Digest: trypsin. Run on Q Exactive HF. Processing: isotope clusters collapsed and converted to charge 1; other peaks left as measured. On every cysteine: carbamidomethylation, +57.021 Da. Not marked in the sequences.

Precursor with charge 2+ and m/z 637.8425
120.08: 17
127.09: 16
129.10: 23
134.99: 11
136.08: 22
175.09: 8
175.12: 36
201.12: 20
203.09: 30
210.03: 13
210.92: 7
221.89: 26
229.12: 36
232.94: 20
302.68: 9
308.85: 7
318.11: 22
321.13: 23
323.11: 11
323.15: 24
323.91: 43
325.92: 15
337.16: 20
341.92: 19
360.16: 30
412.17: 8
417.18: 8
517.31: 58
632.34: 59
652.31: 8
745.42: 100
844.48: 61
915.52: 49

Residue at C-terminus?
R (arginine).

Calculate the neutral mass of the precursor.
1273.670 Da, which is the difference m/z − 1.00728 multiplied by 2.

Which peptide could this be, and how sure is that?
#1 LDMAVLDGSVVR (prob. 99%)

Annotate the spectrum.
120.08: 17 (unknown)
127.09: 16 (unknown)
129.10: 23 (unknown)
134.99: 11 (unknown)
136.08: 22 (unknown)
175.09: 8 (internal-MA-CO)
175.12: 36 (y1)
201.12: 20 (a2)
203.09: 30 (internal-MA)
210.03: 13 (unknown)
210.92: 7 (unknown)
221.89: 26 (unknown)
229.12: 36 (b2)
232.94: 20 (unknown)
302.68: 9 (unknown)
308.85: 7 (unknown)
318.11: 22 (internal-DMA)
321.13: 23 (unknown)
323.11: 11 (unknown)
323.15: 24 (unknown)
323.91: 43 (unknown)
325.92: 15 (unknown)
337.16: 20 (unknown)
341.92: 19 (unknown)
360.16: 30 (b3)
412.17: 8 (unknown)
417.18: 8 (internal-DMAV)
517.31: 58 (y5)
632.34: 59 (y6)
652.31: 8 (unknown)
745.42: 100 (y7)
844.48: 61 (y8)
915.52: 49 (y9)

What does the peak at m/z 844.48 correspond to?
m/z 844.48 represents y8, namely the last 8 residues (VLDGSVVR), charge 1+.